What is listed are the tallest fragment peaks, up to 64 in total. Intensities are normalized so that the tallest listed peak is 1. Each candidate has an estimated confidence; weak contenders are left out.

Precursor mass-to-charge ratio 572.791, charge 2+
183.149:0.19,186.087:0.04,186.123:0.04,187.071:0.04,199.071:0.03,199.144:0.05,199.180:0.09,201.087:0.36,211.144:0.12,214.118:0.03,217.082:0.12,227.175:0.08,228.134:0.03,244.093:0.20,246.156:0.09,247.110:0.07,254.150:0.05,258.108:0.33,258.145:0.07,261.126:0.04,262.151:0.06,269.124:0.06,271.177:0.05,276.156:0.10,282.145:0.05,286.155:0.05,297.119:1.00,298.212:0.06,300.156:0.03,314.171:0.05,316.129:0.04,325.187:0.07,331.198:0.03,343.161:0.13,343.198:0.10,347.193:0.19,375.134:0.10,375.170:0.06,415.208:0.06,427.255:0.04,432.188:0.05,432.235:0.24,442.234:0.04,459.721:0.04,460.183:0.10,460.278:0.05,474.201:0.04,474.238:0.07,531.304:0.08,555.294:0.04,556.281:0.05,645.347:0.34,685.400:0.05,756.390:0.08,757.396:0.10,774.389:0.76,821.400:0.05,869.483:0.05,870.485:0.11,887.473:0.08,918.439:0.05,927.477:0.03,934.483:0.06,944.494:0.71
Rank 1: AEGIENVWAR
Match confidence: 99%
Modifications: none | Theoretical neutral mass: 1143.5673 Da | Matched intensity: 47% | Source protein: Aminotransferase, class V (CT0070, Q8KG98) | Location: 257-266 | Protein's organism: Chlorobaculum tepidum | Observed mass: 1143.567 Da
Assignments: internal-NV-28 (186.12), internal-EG (187.07), b2 (201.09), internal-NV (214.12), internal-EN (244.09), y2 (246.16), b3 (258.11), internal-EGI-18 (282.15), internal-VW (286.16), internal-EGI (300.16), internal-ENV (343.16), y3-17 (415.21), y3 (432.24), y4 (531.30), y5 (645.35), y6 (774.39), y7 (887.47), y8 (944.49)

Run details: The specimen is from Chlorobaculum tepidum TLS. The protease used was trypsin. The fragmentation method was HCD.